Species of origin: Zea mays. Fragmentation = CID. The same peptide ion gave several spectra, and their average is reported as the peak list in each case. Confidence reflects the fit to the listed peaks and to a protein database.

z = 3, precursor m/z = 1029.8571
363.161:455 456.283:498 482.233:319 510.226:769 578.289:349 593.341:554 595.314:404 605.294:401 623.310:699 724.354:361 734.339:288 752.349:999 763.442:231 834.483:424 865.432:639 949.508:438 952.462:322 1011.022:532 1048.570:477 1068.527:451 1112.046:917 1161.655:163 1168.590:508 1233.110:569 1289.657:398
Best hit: GSFAFLELSDGSC[Carbamidomethyl]AATLQAIVDAAVHPLAR 90%
Modified residues: carbamidomethylation on C13
Molecular formula: C136H215N37O43S
Theoretical neutral mass: 3086.5495 Da
Matched intensity: 97%
Bond coverage: 14 of 29
Peak identities: [(363.161, "b4"), (456.283, "y4"), (482.233, "a5"), (510.226, "b5"), (593.341, "y5"), (595.314, "a6"), (605.294, "b6-18"), (623.310, "b6"), (724.354, "a7"), (734.339, "b7-18"), (752.349, "b7"), (763.442, "y7"), (834.483, "y8"), (865.432, "b8"), (949.508, "y9"), (952.462, "b9"), (1011.022, "y20^2"), (1048.570, "y10"), (1068.527, "y21^2"), (1112.046, "y22^2"), (1161.655, "y11"), (1168.590, "y23^2"), (1233.110, "y24^2"), (1289.657, "y25^2")]